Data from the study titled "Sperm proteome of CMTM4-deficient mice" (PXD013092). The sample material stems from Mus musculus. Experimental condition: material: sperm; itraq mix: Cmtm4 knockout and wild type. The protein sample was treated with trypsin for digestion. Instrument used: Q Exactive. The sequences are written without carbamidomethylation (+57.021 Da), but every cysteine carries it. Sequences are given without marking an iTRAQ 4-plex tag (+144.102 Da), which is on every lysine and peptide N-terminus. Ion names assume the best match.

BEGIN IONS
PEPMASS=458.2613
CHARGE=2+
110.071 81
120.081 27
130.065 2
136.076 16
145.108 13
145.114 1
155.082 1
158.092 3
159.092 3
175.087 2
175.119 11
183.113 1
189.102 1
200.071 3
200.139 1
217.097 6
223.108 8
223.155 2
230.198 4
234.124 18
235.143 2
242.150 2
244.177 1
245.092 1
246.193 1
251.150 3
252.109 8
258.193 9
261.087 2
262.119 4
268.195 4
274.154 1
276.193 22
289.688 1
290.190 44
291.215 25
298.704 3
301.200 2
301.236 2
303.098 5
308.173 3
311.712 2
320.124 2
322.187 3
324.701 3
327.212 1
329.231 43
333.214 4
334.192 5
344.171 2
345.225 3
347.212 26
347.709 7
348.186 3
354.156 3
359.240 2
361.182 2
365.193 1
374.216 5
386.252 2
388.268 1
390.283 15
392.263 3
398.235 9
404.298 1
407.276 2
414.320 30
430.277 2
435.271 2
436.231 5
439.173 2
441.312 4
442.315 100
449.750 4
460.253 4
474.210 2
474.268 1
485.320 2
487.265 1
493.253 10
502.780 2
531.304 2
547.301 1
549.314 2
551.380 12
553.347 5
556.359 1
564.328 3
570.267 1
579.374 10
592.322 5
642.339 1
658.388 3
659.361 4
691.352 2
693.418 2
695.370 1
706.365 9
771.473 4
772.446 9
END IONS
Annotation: 223.108 = y2+ +FG, 474.210 = y4+ +HN, 258.193 = b1+ +L, 329.231 = b2+ +A, 442.315 = b3+ +L, 579.374 = b4+ +H, 290.190 = b4++, 693.418 = b5+ +N, 347.212 = b5++, 320.124 = y3-NH3+, 570.267 = y5-NH3+, 230.198 = a1+, 301.236 = a2+, 414.320 = a3+, 551.380 = a4+, 449.750 = precursor-NH3++, 223.155 = internal LH-CO, 234.124 = internal NF-CO, 251.150 = internal LH, 252.109 = internal HN, 262.119 = internal NF, 322.187 = internal ALH, 365.193 = internal LHN, 436.231 = internal ALHN, 110.071 = H immonium, 120.081 = F immonium, 145.108 = whole tag
Best match: LALHNFG
How sure: low